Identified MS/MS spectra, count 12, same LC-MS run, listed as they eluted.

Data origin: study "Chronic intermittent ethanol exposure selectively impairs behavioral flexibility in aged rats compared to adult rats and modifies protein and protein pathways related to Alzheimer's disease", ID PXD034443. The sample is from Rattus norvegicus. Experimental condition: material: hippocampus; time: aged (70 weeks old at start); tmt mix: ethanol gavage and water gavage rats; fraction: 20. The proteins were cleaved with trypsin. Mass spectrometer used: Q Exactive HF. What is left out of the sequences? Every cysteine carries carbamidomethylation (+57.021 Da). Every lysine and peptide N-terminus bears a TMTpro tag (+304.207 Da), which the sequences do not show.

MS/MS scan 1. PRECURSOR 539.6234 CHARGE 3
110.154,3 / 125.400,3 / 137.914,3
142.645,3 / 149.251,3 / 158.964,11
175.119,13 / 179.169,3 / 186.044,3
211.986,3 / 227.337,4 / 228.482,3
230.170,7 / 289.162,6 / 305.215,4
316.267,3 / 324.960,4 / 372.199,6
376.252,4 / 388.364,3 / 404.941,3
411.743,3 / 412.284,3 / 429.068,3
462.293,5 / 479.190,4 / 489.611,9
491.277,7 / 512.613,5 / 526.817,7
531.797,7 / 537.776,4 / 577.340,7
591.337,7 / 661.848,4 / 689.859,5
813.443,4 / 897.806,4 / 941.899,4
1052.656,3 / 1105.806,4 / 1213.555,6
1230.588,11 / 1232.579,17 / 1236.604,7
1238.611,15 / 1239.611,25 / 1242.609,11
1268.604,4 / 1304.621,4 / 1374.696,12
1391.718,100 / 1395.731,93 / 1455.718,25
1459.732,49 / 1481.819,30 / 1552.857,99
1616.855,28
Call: ADKEEM(ox)NR (90%)
Annotation:
175.119,y1+
289.162,y2+
376.252,b1+
491.277,b2+
462.293,b3++
526.817,b4++
591.337,b5++
372.199,y3-CH4SO+
1616.855,p+
305.215,cleaved tag

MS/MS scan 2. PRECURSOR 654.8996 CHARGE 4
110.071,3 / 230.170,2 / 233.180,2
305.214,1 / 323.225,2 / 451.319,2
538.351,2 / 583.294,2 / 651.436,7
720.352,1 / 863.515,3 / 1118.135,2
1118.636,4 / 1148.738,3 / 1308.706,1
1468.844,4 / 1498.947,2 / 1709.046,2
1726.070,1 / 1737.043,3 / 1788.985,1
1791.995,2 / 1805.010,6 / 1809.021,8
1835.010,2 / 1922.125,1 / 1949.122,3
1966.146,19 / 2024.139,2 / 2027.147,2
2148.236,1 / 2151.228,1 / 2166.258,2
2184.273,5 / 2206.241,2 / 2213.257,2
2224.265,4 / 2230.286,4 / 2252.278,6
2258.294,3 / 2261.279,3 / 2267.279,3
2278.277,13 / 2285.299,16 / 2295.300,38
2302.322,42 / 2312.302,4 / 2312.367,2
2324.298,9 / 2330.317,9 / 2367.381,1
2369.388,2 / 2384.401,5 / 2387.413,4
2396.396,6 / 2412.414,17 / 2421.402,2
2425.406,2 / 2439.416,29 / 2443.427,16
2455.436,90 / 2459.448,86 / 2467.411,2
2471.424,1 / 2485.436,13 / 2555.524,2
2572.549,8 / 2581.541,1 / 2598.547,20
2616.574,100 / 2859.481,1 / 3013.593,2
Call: KGPTRPPRPGTPDLSK (90%)
Annotation:
451.319,y1+
538.351,y2+
651.436,y3+
863.515,y5+
1118.636,y8+
1468.844,y11+
1148.738,b5+
1498.947,b8+
1966.146,b13+
2166.258,b15+
1737.043,b11-NH3+
1949.122,b13-NH3+
2148.236,b15-H2O+
2616.574,p+
305.214,cleaved tag

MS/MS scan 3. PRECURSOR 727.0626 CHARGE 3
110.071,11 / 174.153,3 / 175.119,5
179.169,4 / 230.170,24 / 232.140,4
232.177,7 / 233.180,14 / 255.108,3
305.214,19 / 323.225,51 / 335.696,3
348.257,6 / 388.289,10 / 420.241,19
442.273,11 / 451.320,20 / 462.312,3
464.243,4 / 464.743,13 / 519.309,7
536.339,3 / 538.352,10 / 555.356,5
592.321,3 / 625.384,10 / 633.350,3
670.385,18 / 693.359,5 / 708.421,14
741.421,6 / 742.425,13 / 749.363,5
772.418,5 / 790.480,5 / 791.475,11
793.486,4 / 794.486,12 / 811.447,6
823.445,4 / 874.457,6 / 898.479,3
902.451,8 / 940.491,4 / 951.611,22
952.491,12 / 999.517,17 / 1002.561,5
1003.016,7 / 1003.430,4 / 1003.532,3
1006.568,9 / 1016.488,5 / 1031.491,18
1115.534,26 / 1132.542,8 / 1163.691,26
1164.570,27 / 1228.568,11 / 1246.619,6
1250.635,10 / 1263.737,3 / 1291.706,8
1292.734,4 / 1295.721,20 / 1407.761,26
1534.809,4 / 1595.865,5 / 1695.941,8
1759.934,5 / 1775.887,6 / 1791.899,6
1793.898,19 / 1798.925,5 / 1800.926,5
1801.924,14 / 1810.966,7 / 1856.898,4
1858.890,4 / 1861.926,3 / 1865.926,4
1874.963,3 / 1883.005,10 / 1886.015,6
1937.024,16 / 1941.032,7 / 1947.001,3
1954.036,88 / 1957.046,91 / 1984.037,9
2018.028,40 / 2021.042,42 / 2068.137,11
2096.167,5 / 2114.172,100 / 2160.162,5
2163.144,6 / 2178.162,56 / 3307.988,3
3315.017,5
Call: DVKPDEDM(ox)SSK (90%)
Annotation:
451.320,y1+
538.352,y2+
625.384,y3+
772.418,y4+
1016.488,y6+
1228.568,y8+
1759.934,y10+
420.241,b1+
519.309,b2+
951.611,b3+
1163.691,b5+
1292.734,b6+
1407.761,b7+
708.421,y4-CH4SO+
823.445,y5-CH4SO+
952.491,y6-CH4SO+
1164.570,y8-CH4SO+
1695.941,y10-CH4SO+
305.214,cleaved tag

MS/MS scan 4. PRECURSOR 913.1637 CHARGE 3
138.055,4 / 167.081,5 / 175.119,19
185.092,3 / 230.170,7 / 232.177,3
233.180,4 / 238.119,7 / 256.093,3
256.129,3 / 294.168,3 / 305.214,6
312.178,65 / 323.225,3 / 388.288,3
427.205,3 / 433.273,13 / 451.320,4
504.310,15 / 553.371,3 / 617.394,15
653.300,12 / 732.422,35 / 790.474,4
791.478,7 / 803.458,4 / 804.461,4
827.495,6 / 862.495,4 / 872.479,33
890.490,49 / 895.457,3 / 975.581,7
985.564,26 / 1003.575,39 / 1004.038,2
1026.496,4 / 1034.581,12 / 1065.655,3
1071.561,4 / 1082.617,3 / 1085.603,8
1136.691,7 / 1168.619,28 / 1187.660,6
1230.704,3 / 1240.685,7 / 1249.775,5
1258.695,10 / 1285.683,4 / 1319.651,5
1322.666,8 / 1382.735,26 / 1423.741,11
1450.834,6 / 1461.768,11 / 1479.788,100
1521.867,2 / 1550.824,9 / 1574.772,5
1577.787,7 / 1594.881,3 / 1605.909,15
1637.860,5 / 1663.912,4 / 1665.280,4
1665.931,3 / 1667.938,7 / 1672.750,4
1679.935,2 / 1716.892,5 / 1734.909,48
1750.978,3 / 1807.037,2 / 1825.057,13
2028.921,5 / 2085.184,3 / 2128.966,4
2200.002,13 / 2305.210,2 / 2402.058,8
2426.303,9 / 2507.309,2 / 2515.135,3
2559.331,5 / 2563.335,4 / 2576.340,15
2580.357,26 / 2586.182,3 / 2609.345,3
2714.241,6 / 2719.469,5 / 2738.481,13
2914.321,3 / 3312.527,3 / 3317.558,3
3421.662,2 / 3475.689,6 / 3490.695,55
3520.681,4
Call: QALDASLPSAPPAEKPEDHR (99%)
Annotation:
175.119,y1+
312.178,y2+
427.205,y3+
653.300,y5+
1085.603,y6+
1285.683,y8+
1382.735,y9+
1479.788,y10+
1550.824,y11+
1637.860,y12+
1734.909,y13+
2305.210,y19+
433.273,b1+
504.310,b2+
617.394,b3+
732.422,b4+
803.458,b5+
890.490,b6+
1003.575,b7+
1187.660,b9+
1258.695,b10+
2085.184,b15+
2426.303,b18+
294.168,y2-H2O+
1461.768,y10-H2O+
1716.892,y13-H2O+
872.479,b6-H2O+
985.564,b7-H2O+
1082.617,b8-H2O+
1240.685,b10-H2O+
1034.581,b15-NH3++
862.495,a6+
975.581,a7+
1230.704,a10+
167.081,internal PS-H2O
185.092,internal PS
238.119,internal PSA-H2O
256.129,internal PSA
827.495,internal PPAEK
305.214,cleaved tag
804.461,b5+ iso1

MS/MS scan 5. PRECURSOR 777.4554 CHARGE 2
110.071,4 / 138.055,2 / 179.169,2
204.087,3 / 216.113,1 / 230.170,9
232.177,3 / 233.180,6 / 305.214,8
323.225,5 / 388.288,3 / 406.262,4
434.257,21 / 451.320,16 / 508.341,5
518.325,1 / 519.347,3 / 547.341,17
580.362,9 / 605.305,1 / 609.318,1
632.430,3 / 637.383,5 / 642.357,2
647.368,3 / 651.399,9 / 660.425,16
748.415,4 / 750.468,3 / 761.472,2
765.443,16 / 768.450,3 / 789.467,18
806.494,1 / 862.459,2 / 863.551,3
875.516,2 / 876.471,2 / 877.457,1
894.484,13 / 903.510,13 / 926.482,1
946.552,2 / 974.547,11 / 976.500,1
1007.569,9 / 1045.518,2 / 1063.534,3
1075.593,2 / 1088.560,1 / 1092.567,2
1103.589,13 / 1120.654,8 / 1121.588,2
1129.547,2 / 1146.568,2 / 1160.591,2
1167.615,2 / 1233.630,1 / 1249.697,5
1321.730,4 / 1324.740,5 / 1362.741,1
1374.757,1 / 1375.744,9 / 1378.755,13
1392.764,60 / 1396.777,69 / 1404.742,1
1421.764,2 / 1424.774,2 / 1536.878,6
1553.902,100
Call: ELLENAEK (90%) / EIIENAEK (10%)
Mass alone cannot separate the I and L versions.
Annotation (first sequence):
451.320,y1+
580.362,y2+
651.399,y3+
765.443,y4+
894.484,y5+
1007.569,y6+
1120.654,y7+
434.257,b1+
547.341,b2+
660.425,b3+
789.467,b4+
903.510,b5+
974.547,b6+
1103.589,b7+
748.415,y4-NH3+
876.471,y5-H2O+
877.457,y5-NH3+
406.262,a1+
519.347,a2+
632.430,a3+
761.472,a4+
875.516,a5+
946.552,a6+
1075.593,a7+
768.450,p-H2O++
1553.902,p+
305.214,cleaved tag

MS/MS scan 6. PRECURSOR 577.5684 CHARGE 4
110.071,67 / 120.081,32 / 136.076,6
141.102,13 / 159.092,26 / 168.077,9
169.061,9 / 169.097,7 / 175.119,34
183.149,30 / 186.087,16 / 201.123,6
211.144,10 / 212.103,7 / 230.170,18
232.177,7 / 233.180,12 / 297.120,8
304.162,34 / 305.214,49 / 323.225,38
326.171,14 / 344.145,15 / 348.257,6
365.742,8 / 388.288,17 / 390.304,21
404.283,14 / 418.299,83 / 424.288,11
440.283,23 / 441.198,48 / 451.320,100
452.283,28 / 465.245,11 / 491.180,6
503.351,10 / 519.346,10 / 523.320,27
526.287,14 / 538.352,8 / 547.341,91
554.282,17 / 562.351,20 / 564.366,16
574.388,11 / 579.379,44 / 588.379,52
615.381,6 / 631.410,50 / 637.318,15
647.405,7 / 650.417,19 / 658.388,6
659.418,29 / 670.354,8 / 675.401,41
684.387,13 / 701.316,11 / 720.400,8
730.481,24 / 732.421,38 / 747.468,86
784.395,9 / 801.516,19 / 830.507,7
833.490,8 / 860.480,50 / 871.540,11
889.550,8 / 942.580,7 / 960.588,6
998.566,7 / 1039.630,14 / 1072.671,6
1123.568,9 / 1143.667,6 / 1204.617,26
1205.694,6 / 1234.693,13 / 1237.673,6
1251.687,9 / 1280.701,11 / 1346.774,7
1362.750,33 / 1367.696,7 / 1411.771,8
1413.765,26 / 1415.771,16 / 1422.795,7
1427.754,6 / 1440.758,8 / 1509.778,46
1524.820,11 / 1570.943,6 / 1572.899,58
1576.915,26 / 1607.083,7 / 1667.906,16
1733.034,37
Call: LEQGQPIDDLM(ox)PAQK (99%)
Annotation:
451.320,y1+
579.379,y2+
650.417,y3+
747.468,y4+
418.299,b1+
547.341,b2+
675.401,b3+
732.421,b4+
860.480,b5+
1413.765,b10+
562.351,y2-NH3+
830.507,y5-CH4SO+
390.304,a1+
519.346,a2+
647.405,a3+
326.171,internal PID
344.145,internal IDD
441.198,internal PIDD
491.180,internal DDLM(ox)
554.282,internal PIDDL
701.316,internal PIDDLM(ox)
305.214,cleaved tag

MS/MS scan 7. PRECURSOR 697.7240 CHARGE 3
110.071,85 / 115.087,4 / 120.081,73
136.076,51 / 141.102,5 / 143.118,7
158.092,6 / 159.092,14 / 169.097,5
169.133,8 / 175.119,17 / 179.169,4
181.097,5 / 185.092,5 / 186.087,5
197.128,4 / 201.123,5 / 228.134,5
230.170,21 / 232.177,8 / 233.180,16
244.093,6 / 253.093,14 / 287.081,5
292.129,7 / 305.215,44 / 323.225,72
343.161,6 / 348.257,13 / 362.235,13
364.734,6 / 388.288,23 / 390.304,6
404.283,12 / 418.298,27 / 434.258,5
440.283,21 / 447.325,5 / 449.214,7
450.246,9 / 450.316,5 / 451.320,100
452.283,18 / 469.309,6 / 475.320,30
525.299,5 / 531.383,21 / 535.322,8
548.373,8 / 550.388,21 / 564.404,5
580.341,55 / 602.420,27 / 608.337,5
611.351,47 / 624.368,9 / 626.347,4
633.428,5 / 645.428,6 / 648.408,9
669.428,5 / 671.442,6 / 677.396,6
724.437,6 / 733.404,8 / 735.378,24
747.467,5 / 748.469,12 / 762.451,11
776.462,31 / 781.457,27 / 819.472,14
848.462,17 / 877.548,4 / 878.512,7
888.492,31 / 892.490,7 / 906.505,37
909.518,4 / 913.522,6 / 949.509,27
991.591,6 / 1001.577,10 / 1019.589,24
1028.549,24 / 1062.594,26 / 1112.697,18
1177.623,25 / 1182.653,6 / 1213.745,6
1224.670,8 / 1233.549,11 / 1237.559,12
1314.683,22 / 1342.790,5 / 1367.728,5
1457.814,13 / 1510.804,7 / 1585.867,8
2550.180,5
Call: LIACGSLYQGICK (99%)
Annotation:
451.320,y1+
611.351,y2+
724.437,y3+
781.457,y4+
909.518,y5+
418.298,b1+
531.383,b2+
602.420,b3+
762.451,b4+
819.472,b5+
906.505,b6+
1019.589,b7+
1182.653,b8+
1367.728,b10+
892.490,y5-NH3+
888.492,b6-H2O+
1001.577,b7-H2O+
390.304,a1+
878.512,a6+
991.591,a7+
136.076,Y immonium
305.215,cleaved tag

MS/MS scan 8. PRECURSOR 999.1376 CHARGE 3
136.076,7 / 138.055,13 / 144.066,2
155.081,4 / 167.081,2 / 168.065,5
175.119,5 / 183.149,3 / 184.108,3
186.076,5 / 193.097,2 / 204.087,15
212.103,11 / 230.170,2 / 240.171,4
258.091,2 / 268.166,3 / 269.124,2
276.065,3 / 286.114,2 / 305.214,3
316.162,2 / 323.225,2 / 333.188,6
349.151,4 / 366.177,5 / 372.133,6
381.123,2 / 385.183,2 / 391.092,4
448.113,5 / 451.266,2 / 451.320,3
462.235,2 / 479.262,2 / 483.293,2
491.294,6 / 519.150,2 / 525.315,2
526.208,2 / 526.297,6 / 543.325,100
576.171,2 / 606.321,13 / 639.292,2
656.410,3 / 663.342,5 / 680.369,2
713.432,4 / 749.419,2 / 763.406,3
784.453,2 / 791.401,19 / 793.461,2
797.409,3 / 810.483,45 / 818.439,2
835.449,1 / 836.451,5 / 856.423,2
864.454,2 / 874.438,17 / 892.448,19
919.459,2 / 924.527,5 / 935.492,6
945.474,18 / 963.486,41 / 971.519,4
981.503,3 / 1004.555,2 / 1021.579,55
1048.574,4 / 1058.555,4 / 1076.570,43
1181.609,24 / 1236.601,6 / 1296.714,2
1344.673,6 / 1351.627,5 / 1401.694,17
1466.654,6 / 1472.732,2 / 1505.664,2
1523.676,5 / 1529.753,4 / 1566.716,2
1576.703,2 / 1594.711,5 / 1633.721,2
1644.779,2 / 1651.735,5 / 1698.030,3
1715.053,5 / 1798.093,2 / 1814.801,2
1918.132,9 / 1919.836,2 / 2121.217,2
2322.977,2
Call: WDGQTAICDDGAGYCPNPGIPIGTR (99%)
Annotation:
175.119,y1+
333.188,y3+
543.325,y5+
656.410,y6+
713.432,y7+
810.483,y8+
924.527,y9+
1021.579,y10+
1181.609,y11+
1344.673,y12+
1401.694,y13+
1472.732,y14+
1529.753,y15+
1644.779,y16+
1919.836,y18+
491.294,b1+
606.321,b2+
663.342,b3+
791.401,b4+
892.448,b5+
963.486,b6+
1076.570,b7+
1236.601,b8+
1351.627,b9+
1466.654,b10+
1523.676,b11+
1594.711,b12+
1651.735,b13+
1814.801,b14+
316.162,y3-NH3+
525.315,y5-H2O+
526.297,y5-NH3+
793.461,y8-NH3+
1004.555,y10-NH3+
874.438,b5-H2O+
945.474,b6-H2O+
1058.555,b7-H2O+
1505.664,b11-H2O+
1576.703,b12-H2O+
1633.721,b13-H2O+
2322.977,b19-NH3+
763.406,a4+
864.454,a5+
935.492,a6+
1048.574,a7+
1566.716,a12+
155.081,internal PG
184.108,internal PN-CO
212.103,internal PN
258.091,internal CP
268.166,internal PGI
269.124,internal NPG
276.065,internal CD
349.151,internal GAGY
366.177,internal PNPG
372.133,internal CPN
381.123,internal GYC
391.092,internal CDD
448.113,internal CDDG
479.262,internal PNPGI
136.076,Y immonium
305.214,cleaved tag

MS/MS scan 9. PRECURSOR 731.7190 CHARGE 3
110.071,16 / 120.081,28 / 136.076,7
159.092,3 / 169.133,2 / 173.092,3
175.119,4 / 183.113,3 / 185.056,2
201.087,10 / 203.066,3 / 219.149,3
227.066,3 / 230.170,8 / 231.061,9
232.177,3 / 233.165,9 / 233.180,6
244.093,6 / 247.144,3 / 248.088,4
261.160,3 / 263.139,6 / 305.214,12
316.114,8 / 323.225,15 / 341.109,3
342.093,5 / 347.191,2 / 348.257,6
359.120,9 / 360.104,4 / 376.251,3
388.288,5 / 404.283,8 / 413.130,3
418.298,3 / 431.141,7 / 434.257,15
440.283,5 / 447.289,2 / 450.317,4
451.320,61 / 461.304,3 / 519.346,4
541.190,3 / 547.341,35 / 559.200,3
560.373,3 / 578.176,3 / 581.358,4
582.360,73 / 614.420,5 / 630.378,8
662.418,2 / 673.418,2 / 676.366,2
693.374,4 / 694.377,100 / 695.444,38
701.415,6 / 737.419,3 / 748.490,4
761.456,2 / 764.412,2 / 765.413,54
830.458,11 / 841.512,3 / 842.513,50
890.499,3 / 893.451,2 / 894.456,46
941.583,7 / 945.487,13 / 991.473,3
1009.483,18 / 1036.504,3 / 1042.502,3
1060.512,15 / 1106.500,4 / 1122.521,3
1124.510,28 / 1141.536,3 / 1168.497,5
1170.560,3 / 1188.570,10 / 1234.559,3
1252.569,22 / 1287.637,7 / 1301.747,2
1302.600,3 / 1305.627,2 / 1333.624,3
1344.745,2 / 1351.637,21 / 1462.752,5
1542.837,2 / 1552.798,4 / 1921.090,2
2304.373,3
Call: EIM(ox)AEDDQVFLMK (99%)
Annotation:
451.320,y1+
582.360,y2+
695.444,y3+
842.513,y4+
941.583,y5+
434.257,b1+
547.341,b2+
694.377,b3+
765.413,b4+
894.456,b5+
1009.483,b6+
1124.510,b7+
1252.569,b8+
1351.637,b9+
630.378,b3-CH4SO+
676.366,b3-H2O+
701.415,b4-CH4SO+
830.458,b5-CH4SO+
945.487,b6-CH4SO+
991.473,b6-H2O+
1060.512,b7-CH4SO+
1106.500,b7-H2O+
1188.570,b8-CH4SO+
1234.559,b8-H2O+
1287.637,b9-CH4SO+
1333.624,b9-H2O+
519.346,a2+
737.419,a4+
173.092,internal AE-CO
201.087,internal AE
203.066,internal DD-CO
219.149,internal VF-CO
231.061,internal DD
233.165,internal FL-CO
244.093,internal DQ
247.144,internal VF
261.160,internal FL
316.114,internal AED
342.093,internal EDD-H2O
359.120,internal DDQ
360.104,internal EDD
431.141,internal AEDD
120.081,F immonium
305.214,cleaved tag

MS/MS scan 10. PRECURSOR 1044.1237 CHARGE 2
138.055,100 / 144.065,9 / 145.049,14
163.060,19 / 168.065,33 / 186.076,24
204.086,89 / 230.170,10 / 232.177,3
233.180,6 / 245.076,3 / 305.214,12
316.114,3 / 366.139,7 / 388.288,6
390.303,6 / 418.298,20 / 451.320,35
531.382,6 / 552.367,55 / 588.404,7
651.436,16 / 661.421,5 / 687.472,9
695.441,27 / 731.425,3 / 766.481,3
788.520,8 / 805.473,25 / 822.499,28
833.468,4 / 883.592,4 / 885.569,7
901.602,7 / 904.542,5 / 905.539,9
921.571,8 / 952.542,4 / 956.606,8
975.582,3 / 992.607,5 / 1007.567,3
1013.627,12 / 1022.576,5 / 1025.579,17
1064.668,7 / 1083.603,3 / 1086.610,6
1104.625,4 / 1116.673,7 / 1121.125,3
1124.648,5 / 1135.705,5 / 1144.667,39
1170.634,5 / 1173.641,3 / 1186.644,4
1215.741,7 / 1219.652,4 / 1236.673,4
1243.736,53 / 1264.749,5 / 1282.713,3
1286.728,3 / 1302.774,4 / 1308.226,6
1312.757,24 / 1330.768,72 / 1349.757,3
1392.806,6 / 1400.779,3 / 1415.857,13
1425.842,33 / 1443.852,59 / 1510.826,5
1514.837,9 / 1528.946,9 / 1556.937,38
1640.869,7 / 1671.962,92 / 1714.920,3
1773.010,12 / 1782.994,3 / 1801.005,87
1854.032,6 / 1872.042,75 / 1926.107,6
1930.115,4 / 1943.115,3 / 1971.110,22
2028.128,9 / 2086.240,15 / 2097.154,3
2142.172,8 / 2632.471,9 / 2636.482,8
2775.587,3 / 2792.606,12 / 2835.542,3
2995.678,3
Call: LLGVTLYAEQPFK (90%)
Annotation:
451.320,y1+
695.441,y3+
952.542,y5+
1186.644,y7+
1400.779,y9+
418.298,b1+
531.382,b2+
588.404,b3+
687.472,b4+
788.520,b5+
901.602,b6+
1064.668,b7+
1135.705,b8+
1264.749,b9+
1392.806,b10+
883.592,b6-H2O+
390.303,a1+
305.214,cleaved tag

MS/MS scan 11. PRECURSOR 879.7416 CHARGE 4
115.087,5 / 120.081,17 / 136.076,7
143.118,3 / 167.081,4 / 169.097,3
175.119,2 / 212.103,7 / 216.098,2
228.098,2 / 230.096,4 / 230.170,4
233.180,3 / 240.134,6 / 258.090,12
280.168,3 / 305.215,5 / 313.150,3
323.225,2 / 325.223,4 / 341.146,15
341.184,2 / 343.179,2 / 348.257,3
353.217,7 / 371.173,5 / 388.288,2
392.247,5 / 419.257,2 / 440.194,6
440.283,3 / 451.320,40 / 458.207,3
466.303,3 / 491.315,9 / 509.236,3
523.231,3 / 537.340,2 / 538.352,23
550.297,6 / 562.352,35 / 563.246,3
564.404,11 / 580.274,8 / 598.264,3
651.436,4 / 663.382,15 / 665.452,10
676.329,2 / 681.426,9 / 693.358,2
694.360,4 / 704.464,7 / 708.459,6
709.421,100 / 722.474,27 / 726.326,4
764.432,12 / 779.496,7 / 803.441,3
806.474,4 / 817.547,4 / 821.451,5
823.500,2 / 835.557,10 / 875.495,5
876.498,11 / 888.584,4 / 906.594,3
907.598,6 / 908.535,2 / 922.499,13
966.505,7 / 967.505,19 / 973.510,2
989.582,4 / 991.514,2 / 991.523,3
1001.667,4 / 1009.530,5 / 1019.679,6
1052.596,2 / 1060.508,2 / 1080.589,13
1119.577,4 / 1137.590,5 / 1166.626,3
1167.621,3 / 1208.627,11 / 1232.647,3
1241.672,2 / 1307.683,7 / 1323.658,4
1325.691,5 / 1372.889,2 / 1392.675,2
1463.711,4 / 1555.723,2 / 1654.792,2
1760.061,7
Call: SVAFPCISTGIYGFPNEPAAIIALGTIK (99%)
Annotation:
451.320,y1+
564.404,y2+
665.452,y3+
722.474,y4+
835.557,y5+
906.594,y6+
1019.679,y7+
392.247,b1+
491.315,b2+
562.352,b3+
709.421,b4+
806.474,b5+
966.505,b6+
1166.626,b8+
704.464,y4-H2O+
817.547,y5-H2O+
888.584,y6-H2O+
1001.667,y7-H2O+
681.426,a4+
169.097,internal PA
212.103,internal PN
230.096,internal PC-CO
240.134,internal PAA
258.090,internal PC
341.146,internal PNE
353.217,internal PAAI
371.173,internal PCI
458.207,internal PCIS
466.303,internal PAAII
509.236,internal PNEPA
537.340,internal PAAIIA
580.274,internal PNEPAA
120.081,F immonium
136.076,Y immonium
305.215,cleaved tag
1167.621,b8+ iso1

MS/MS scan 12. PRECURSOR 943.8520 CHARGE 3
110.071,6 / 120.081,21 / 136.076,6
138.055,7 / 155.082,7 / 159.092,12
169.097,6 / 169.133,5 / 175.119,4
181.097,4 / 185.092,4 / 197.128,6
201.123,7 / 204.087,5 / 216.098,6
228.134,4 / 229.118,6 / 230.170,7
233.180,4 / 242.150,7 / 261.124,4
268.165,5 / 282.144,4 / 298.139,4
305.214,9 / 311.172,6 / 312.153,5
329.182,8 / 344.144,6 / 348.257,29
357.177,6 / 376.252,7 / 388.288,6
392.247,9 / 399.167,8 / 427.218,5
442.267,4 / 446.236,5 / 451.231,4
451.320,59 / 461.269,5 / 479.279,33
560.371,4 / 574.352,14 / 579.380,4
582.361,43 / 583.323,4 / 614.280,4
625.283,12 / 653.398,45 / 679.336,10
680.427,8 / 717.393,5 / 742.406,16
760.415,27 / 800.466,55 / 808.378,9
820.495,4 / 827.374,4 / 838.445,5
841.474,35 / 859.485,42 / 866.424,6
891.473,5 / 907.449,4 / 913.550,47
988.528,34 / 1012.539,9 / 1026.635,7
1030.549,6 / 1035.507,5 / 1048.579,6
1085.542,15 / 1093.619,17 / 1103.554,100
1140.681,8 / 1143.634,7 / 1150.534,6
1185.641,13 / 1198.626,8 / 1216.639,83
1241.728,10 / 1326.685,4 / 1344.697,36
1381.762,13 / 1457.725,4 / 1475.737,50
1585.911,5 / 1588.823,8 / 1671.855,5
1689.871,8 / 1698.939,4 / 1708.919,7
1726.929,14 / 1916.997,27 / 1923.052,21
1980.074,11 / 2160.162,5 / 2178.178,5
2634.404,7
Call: SSPPSVEDLQMLTNILFAMK (99%)
Annotation:
451.320,y1+
582.361,y2+
653.398,y3+
800.466,y4+
913.550,y5+
1026.635,y6+
1140.681,y7+
1241.728,y8+
392.247,b1+
479.279,b2+
760.415,b5+
859.485,b6+
988.528,b7+
1103.554,b8+
1216.639,b9+
1344.697,b10+
1475.737,b11+
1588.823,b12+
1689.871,b13+
1916.997,b15+
461.269,b2-H2O+
742.406,b5-H2O+
841.474,b6-H2O+
1085.542,b8-H2O+
1198.626,b9-H2O+
1326.685,b10-H2O+
1457.725,b11-H2O+
1671.855,b13-H2O+
185.092,internal SP
201.123,internal VE-CO
216.098,internal TN
228.134,internal NI
229.118,internal VE
242.150,internal LQ
282.144,internal SPP
311.172,internal LTN-H2O
329.182,internal LTN
344.144,internal VED
357.177,internal DLQ
442.267,internal LTNI
625.283,internal PPSVED
120.081,F immonium
305.214,cleaved tag